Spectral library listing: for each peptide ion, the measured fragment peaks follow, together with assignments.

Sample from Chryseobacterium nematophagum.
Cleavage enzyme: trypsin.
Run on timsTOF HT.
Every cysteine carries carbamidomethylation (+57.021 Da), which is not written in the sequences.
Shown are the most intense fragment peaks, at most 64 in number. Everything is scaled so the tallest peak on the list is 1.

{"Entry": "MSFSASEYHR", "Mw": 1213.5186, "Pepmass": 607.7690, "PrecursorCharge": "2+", "data": [[294.169, 0.015, "y2-18"], [304.130, 0.048, "int(SFS-18)"], [312.171, 0.018], [312.180, 0.055, "y2"], [314.113, 0.015], [322.142, 0.020, "int(SFS)"], [348.137, 0.076, "b3-18"], [348.147, 0.014], [366.149, 0.034, "b3"], [375.164, 0.029], [381.682, 0.017, "y6^2"], [423.178, 0.021], [435.172, 0.016, "b4-18"], [458.201, 0.014], [458.220, 0.014, "y3-17"], [475.243, 0.115, "y3"], [488.195, 0.020], [509.235, 0.015], [533.234, 0.014], [552.214, 0.015], [559.241, 0.016], [586.283, 0.013], [598.767, 0.028, "parent-18^2"], [599.302, 0.016], [604.282, 0.066, "y4"], [604.292, 0.087], [647.284, 0.014], [673.295, 0.063], [691.282, 0.021], [691.316, 0.633, "y5"], [693.313, 0.017], [702.320, 0.013], [744.327, 0.041], [744.347, 0.020, "y6-18"], [762.326, 0.020], [762.356, 0.558, "y6"], [762.385, 0.014], [763.373, 0.015], [764.351, 0.017], [831.378, 0.055, "y7-18"], [832.368, 0.031, "y7-17"], [833.359, 0.013], [849.386, 1.000, "y7"], [849.392, 0.056], [859.362, 0.018], [941.399, 0.018], [959.420, 0.023], [976.455, 0.014], [978.441, 0.047, "y8-18"], [996.457, 0.488, "y8"], [1029.438, 0.017], [1047.470, 0.025], [1065.476, 0.065, "y9-18"], [1066.454, 0.015, "y9-17"], [1083.488, 0.369, "y9"], [1084.518, 0.028], [1151.477, 0.016], [1179.498, 0.023], [1196.518, 0.042], [1213.586, 0.028], [1214.654, 0.027], [1214.699, 0.040], [1215.535, 0.084], [1215.620, 0.028]]}
Estimated probability: 99%

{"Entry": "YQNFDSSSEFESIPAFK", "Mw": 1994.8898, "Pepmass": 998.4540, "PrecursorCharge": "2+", "data": [[292.131, 0.068, "b2"], [406.178, 0.065, "b3"], [462.271, 0.911, "y4"], [463.250, 0.060], [484.240, 0.147], [524.309, 0.083], [542.324, 0.074], [553.243, 0.080, "b4"], [556.261, 0.120], [571.347, 0.056], [574.278, 0.079], [575.357, 0.073, "y5"], [597.329, 0.070], [599.338, 0.117], [668.268, 0.129, "b5"], [669.343, 0.063], [687.356, 0.067], [690.379, 0.086], [720.358, 0.060], [725.380, 0.078], [734.411, 0.183], [762.410, 0.099], [791.430, 0.081, "y7"], [815.420, 0.081], [833.445, 0.269], [853.409, 0.094], [853.444, 0.228], [854.426, 0.068], [886.451, 0.093], [890.462, 0.145], [938.497, 0.064, "y8"], [952.508, 0.080], [968.504, 0.060], [980.964, 0.086], [989.530, 0.302], [990.473, 0.089], [991.034, 0.068], [991.530, 0.098], [1009.535, 0.721], [1046.557, 0.064], [1108.599, 0.129], [1145.620, 0.069], [1165.623, 0.446], [1236.660, 0.245], [1311.591, 0.078], [1311.614, 0.069, "y12-17"], [1328.627, 0.055, "y12"], [1399.711, 0.059], [1424.701, 0.098], [1443.662, 0.096, "y13"], [1456.747, 0.206], [1585.776, 0.072], [1653.790, 0.060], [1672.831, 0.213], [1752.871, 0.087], [1755.830, 0.084], [1771.877, 0.057], [1832.857, 0.070, "y16"], [1977.878, 0.236], [1978.938, 0.193], [1978.990, 0.076], [1994.024, 0.129], [1995.950, 1.000], [1998.891, 0.272]]}
Estimated probability: 99%

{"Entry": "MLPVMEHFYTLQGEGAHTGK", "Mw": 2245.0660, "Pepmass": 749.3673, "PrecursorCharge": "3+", "data": [[357.171, 0.027], [442.241, 0.036, "y4"], [457.212, 0.027, "int(PVME)"], [468.247, 0.029], [503.735, 0.035], [568.287, 0.038], [570.302, 0.060, "y6"], [594.271, 0.031, "int(PVMEH)"], [625.295, 0.033, "b10^2"], [650.301, 0.032], [699.343, 0.046, "y7"], [730.356, 0.029], [741.331, 0.029], [741.341, 0.057, "int(PVMEHF)"], [756.366, 0.218, "y8"], [773.377, 0.030, "y14^2"], [866.406, 0.105, "y9-18"], [868.387, 0.048], [884.417, 0.034, "y9"], [884.433, 0.039], [894.411, 0.043, "b16-17^2"], [904.412, 0.056], [956.445, 0.030], [987.435, 0.029], [987.444, 0.085], [997.508, 0.050, "y10"], [1005.458, 0.092], [1098.556, 0.042, "y11"], [1118.535, 0.052], [1139.587, 0.072], [1212.519, 0.034], [1239.641, 0.029], [1246.590, 0.084], [1288.597, 0.032], [1405.657, 0.026], [1408.698, 0.026, "y13"], [1436.717, 0.026], [1461.703, 0.025], [1479.725, 0.037], [1492.152, 0.024], [1496.708, 0.126], [1496.840, 0.048], [1498.704, 0.149], [1546.752, 0.032], [1608.789, 0.032], [1634.734, 0.024], [1697.785, 0.033], [1706.800, 0.025], [1709.925, 0.049], [1724.826, 0.104], [1798.833, 0.036], [1805.823, 0.081, "y16"], [1805.844, 0.042], [1904.911, 0.075, "y17"], [1922.894, 0.128], [1983.940, 0.103, "y18-18"], [1985.954, 0.057], [2001.952, 1.000, "y18"], [2036.010, 0.026], [2108.118, 0.049], [2115.046, 0.036, "y19"], [2115.997, 0.024], [2129.104, 0.025], [2235.189, 0.026]]}
Estimated probability: 99%

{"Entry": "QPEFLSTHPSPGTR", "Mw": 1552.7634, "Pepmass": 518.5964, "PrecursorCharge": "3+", "data": [[308.167, 0.036], [326.146, 0.027, "int(STH)"], [326.191, 0.017], [338.128, 0.017], [338.136, 0.086, "b3-17"], [385.191, 0.016], [413.210, 0.055, "y4-17"], [430.242, 0.163, "y4"], [431.229, 0.018], [439.217, 0.022], [439.232, 0.021, "int(LSTH)"], [439.711, 0.020], [447.732, 0.018], [457.214, 0.016], [481.237, 0.023], [484.218, 0.027, "b4-18"], [504.250, 0.021], [569.305, 0.020], [584.316, 0.025], [586.301, 0.016], [596.321, 0.045, "y6-18"], [597.305, 0.048, "b5-18"], [600.301, 0.018], [600.320, 0.042, "y11^2"], [600.811, 0.036], [614.327, 1.000, "y6"], [615.348, 0.028], [630.416, 0.017], [630.421, 0.026], [664.838, 0.034, "y12^2"], [665.334, 0.065], [671.415, 0.034], [684.334, 0.031, "b6-18"], [684.337, 0.052], [741.343, 0.020], [741.359, 0.027], [751.364, 0.025], [751.391, 0.126, "y7"], [757.387, 0.075], [767.374, 0.077], [777.480, 0.048], [784.503, 0.060], [784.508, 0.050], [785.386, 0.135, "b7-18"], [852.432, 0.028, "y8"], [891.529, 0.019], [894.449, 0.027], [898.543, 0.084], [898.554, 0.091], [904.426, 0.019], [909.518, 0.021], [922.445, 0.096, "b8-18"], [939.460, 0.069], [939.467, 0.096, "y9"], [1017.574, 0.042], [1035.518, 0.021, "y10-17"], [1035.602, 0.134], [1036.552, 0.036], [1052.549, 0.105, "y10"], [1309.684, 0.032], [1310.645, 0.080, "y12-18"], [1425.713, 0.025, "y13"], [1535.763, 0.193], [1554.847, 0.033]]}
Estimated probability: 99%

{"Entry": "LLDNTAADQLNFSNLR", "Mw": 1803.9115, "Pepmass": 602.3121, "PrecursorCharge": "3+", "data": [[313.117, 0.043], [339.128, 0.027], [341.144, 0.035], [384.150, 0.032], [390.191, 0.025], [402.249, 0.078, "y3"], [424.229, 0.035], [444.219, 0.029], [456.249, 0.026, "b4"], [463.223, 0.031], [472.253, 0.032, "y4-17"], [473.200, 0.034], [489.280, 0.446, "y4"], [496.272, 0.029, "y8^2"], [515.246, 0.048], [539.289, 0.040, "b5-18"], [557.292, 0.105, "b5"], [567.276, 0.025], [571.203, 0.025], [582.281, 0.026], [583.307, 0.033], [586.288, 0.069], [606.254, 0.028], [610.317, 0.068, "b6-18"], [610.335, 0.027], [611.306, 0.123, "b6-17"], [628.329, 0.075, "b6"], [628.336, 0.082], [636.345, 0.660, "y5"], [646.334, 0.077], [682.338, 0.135, "b7-17"], [683.304, 0.036], [699.258, 0.026], [700.372, 0.047], [714.332, 0.061], [714.344, 0.031], [716.290, 0.032], [716.363, 0.028], [733.364, 0.224, "y6-17"], [750.389, 1.000, "y6"], [752.406, 0.052], [761.360, 0.135], [796.380, 0.052, "b8-18"], [797.361, 0.056], [797.370, 0.051, "b8-17"], [814.395, 0.190, "b8"], [815.414, 0.030], [829.370, 0.043], [831.423, 0.121], [845.453, 0.101, "y7-18"], [863.474, 0.330, "y7"], [924.441, 0.048, "b9-18"], [925.423, 0.053, "b9-17"], [926.434, 0.060, "b9-17 isotope"], [942.446, 0.142, "b9"], [942.464, 0.050], [957.476, 0.069], [974.499, 0.045, "y8-17"], [991.533, 0.098, "y8"], [992.458, 0.038], [1089.531, 0.032, "y9-17"], [1106.553, 0.037, "y9"], [1332.651, 0.044, "y12-17"], [1555.841, 0.034]]}
Estimated probability: 99%